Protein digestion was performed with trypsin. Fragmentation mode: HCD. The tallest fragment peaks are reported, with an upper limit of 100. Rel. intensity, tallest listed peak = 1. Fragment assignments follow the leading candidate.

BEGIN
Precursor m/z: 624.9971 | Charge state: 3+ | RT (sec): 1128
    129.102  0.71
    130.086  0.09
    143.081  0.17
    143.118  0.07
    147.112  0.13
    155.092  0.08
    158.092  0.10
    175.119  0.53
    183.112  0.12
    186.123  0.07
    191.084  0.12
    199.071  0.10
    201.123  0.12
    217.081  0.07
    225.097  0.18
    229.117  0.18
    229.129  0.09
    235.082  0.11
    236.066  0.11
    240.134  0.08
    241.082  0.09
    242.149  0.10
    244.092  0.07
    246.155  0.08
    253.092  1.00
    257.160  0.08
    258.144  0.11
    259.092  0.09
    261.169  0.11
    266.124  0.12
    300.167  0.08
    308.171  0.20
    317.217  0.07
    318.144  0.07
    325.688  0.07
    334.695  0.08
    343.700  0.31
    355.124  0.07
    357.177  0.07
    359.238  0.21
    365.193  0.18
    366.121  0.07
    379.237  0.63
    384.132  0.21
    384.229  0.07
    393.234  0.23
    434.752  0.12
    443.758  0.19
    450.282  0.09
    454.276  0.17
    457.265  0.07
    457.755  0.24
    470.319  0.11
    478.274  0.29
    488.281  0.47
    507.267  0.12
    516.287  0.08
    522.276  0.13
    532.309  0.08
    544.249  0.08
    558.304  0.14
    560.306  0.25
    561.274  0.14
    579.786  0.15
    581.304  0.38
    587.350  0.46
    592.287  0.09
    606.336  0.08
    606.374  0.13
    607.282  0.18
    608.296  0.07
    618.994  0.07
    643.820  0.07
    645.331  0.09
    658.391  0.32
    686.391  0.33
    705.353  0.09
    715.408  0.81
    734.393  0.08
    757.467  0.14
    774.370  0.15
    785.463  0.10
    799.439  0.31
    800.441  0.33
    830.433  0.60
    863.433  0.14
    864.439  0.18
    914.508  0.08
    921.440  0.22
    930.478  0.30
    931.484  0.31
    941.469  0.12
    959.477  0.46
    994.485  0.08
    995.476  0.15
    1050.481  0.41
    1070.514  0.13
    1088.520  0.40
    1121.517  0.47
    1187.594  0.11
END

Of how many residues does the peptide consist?
The peptide has 17 residues.

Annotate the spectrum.
175.119 y1 +R
246.155 y2 +A
359.238 y3 +I
488.281 y4 +E
587.350 y5 +V
658.391 y6 +A
715.408 y7 +G
830.433 y8 +N(+0.98)
959.477 y9 +E
1088.520 y10 +E
1187.594 y11 +V
470.319 b4
686.391 b6 +SE
343.700 b6++
785.463 b7 +V
393.234 b7++
914.508 b8 +E
457.755 b8++
522.276 b9++ +E
579.786 b10++ +N(+0.98)
608.296 b11++ +G
643.820 b12++ +A
158.092 y1-NH3
229.129 y2-NH3
941.469 y9-H2O
1070.514 y10-H2O
334.695 b6-H2O++
384.229 b7-H2O++
757.467 a7
618.994 prec-H2O+++
244.092 int. N(+0.98)GA
357.177 int. GAVE

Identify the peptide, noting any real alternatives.
RKGKSEVEEN(+0.98)GAVEIAR - 0.99
Likely co-fragmented peptide: KAEFEEQNVR/2 at m/z 625.31, with y4 516.287, y5 645.331, y6 774.370, y7 921.440, y8 1050.481, y9 1121.517